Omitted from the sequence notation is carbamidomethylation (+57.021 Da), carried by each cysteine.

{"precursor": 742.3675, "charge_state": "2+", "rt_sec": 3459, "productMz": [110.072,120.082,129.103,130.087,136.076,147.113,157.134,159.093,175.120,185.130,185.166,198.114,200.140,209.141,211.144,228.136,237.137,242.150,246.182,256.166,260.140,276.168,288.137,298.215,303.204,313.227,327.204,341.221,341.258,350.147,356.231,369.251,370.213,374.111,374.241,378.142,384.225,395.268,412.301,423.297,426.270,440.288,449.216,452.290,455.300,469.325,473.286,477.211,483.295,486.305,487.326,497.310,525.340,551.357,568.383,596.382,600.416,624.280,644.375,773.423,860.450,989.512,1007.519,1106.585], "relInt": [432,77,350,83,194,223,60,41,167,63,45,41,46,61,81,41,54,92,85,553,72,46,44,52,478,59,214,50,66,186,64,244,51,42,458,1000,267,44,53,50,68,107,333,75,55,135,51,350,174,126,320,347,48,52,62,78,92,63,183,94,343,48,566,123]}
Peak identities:
110.072,immonium H
120.082,immonium F
175.120,y1
276.168,y2
350.147,a3
378.142,b3
449.216,a4
477.211,b4
486.305,y4
624.280,b5
644.375,y6
773.423,y7
860.450,y8
989.512,y9-18
1007.519,y9
1106.585,y10
Best hit: [-17.0265]-QEHVFSEGTPLTR [high, 99%]
Modifications: cyclisation to pyroglutamate on the N-terminus | Molecular formula: C65H98N18O22 | From protein: Nitrogen regulatory protein P-II-like protein (nrp_4, A0A2C9CKK6) | Location: 119-131 | Species: Kuenenia stuttgartiensis | Measured neutral mass: 1482.720 Da | Order taken from the database: Q1-H3, G8-T9, P10-L11

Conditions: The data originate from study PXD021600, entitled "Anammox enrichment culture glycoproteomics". The study's record names Candidatus Kuenenia stuttgartensis and Candidatus Brocadia sapporoensis. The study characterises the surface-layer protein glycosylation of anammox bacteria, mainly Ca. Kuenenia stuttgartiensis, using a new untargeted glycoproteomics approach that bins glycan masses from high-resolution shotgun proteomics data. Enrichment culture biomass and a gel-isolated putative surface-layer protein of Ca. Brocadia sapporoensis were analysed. Recorded for this sample: material: enrichment culture biomass. The digest was prepared with trypsin. Instrument: Q Exactive; fragmentation: HCD.